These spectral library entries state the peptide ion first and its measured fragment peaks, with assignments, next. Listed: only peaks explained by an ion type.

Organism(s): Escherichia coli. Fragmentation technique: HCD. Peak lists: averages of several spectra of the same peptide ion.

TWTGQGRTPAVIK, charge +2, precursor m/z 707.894
mass=101.072;height=11 "immonium Q"
mass=129.103;height=78 "y1-H2O"
mass=130.087;height=48 "y1-NH3"
mass=147.113;height=100 "y1"
mass=159.092;height=12 "immonium W"
mass=169.097;height=5 "internal PA"
mass=242.187;height=10 "y2-H2O"
mass=260.140;height=68 "a2"
mass=260.197;height=67 "y2"
mass=268.166;height=7 "internal PAV"
mass=288.135;height=60 "b2"
mass=359.266;height=9 "y3"
mass=389.183;height=8 "b3"
mass=430.300;height=10 "y4"
mass=519.760;height=16 "b10-H2O^2+"
mass=527.357;height=9 "y5"
mass=528.765;height=21 "b10^2+"
mass=569.294;height=12 "b11-H2O^2+"
mass=578.298;height=20 "b11^2+"
mass=657.370;height=12 "y12^2+"
mass=699.379;height=18 "p-NH3^2+"
mass=787.388;height=7 "b7"
mass=841.525;height=10 "y8"
mass=888.435;height=11 "b8"
mass=1026.607;height=26 "y10"
mass=1056.522;height=32 "b10"
mass=1110.629;height=10 "y11-NH3"
mass=1155.592;height=93 "b11"
mass=1240.680;height=20 "a12"
mass=1268.678;height=34 "b12"
Assignment confidence: 0.99

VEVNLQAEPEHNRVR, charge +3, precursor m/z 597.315
mass=175.120;height=29 "y1"
mass=200.140;height=8 "internal NL-CO"
mass=201.124;height=83 "a2"
mass=214.120;height=18 "internal VN"
mass=228.135;height=4 "internal NL"
mass=229.120;height=100 "b2"
mass=325.152;height=5 "internal EVN-H2O"
mass=327.205;height=6 "internal VNL"
mass=328.188;height=6 "b3"
mass=341.200;height=4 "y5^2+"
mass=343.163;height=4 "internal EVN"
mass=356.195;height=3 "internal NLQ"
mass=442.233;height=5 "b4"
mass=454.249;height=37 "y7^2+"
mass=518.771;height=6 "y8^2+"
mass=537.264;height=4 "internal EHNR"
mass=554.289;height=35 "y9^2+"
mass=609.314;height=7 "y10-H2O^2+"
mass=609.808;height=17 "y10-NH3^2+"
mass=618.318;height=44 "y10^2+"
mass=666.349;height=3 "b6-NH3"
mass=674.861;height=39 "y11^2+"
mass=681.393;height=7 "y5"
mass=723.369;height=11 "y12-NH3^2+"
mass=731.883;height=73 "y12^2+"
mass=772.904;height=12 "y13-NH3^2+"
mass=781.417;height=95 "y13^2+"
mass=836.935;height=7 "y14-H2O^2+"
mass=837.430;height=11 "y14-NH3^2+"
mass=845.940;height=29 "y14^2+"
mass=890.464;height=8 "y7-NH3"
mass=907.490;height=7 "y7"
Assignment confidence: 0.99

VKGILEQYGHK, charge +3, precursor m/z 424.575
mass=101.072;height=4 "immonium Q"
mass=102.056;height=7 "immonium E"
mass=110.072;height=9 "immonium H"
mass=129.103;height=100 "y1-H2O"
mass=130.087;height=4 "y1-NH3"
mass=136.076;height=7 "immonium Y"
mass=147.113;height=6 "y1"
mass=211.145;height=1 "b2-NH3"
mass=228.171;height=2 "b2"
mass=266.162;height=3 "y2-H2O"
mass=284.172;height=4 "y2"
mass=284.198;height=2 "internal GIL"
mass=299.208;height=3 "internal KGI"
mass=308.148;height=2 "y5-NH3^2+"
mass=323.184;height=1 "y3-H2O"
mass=341.194;height=6 "y3"
mass=358.152;height=2 "internal YGH"
mass=370.282;height=2 "a4"
mass=372.178;height=2 "y6-H2O^2+"
mass=398.277;height=2 "b4"
mass=412.293;height=3 "internal KGIL"
mass=437.726;height=2 "y7^2+"
mass=486.248;height=1 "y4-H2O"
mass=504.258;height=8 "y4"
mass=511.362;height=2 "b5"
mass=522.779;height=2 "y9^2+"
mass=578.316;height=1 "y10-NH3^2+"
mass=586.826;height=3 "y10^2+"
mass=615.293;height=6 "y5-NH3"
mass=632.316;height=4 "y5"
mass=743.348;height=3 "y6-H2O"
mass=761.359;height=7 "y6"
mass=874.443;height=7 "y7"
mass=1044.550;height=2 "y9"
Assignment confidence: 0.99

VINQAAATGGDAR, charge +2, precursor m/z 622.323
mass=86.097;height=75 "immonium L/I"
mass=185.165;height=100 "a2"
mass=213.160;height=42 "b2"
mass=246.156;height=97 "y2"
mass=314.146;height=21 "internal NQA"
mass=475.225;height=24 "y5"
mass=576.273;height=41 "y6"
mass=647.310;height=51 "y7"
mass=718.347;height=97 "y8"
mass=789.385;height=82 "y9"
mass=917.440;height=18 "y10"
mass=1031.484;height=28 "y11"
Assignment confidence: 0.99

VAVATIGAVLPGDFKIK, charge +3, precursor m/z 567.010
mass=120.081;height=81 "immonium F"
mass=129.103;height=56 "y1-H2O"
mass=130.087;height=10 "y1-NH3"
mass=143.118;height=48 "a2"
mass=147.113;height=15 "y1"
mass=228.134;height=11 "internal GAV"
mass=268.166;height=6 "internal LPG"
mass=270.109;height=6 "internal PGD"
mass=270.182;height=10 "b3"
mass=367.235;height=6 "internal VLPG"
mass=402.735;height=30 "y7^2+"
mass=417.178;height=9 "internal PGDF"
mass=424.255;height=11 "b5-H2O"
mass=535.362;height=10 "y4"
mass=537.343;height=6 "b6-H2O"
mass=545.272;height=19 "internal PGDFK"
mass=594.364;height=11 "b7-H2O"
mass=612.367;height=8 "b7"
mass=665.400;height=13 "b8-H2O"
mass=683.413;height=8 "b8"
mass=707.409;height=11 "y6"
mass=786.458;height=7 "y7-H2O"
mass=804.463;height=100 "y7"
mass=917.548;height=25 "y8"
mass=1087.649;height=5 "y10"
mass=1144.677;height=24 "y11"
Assignment confidence: 0.99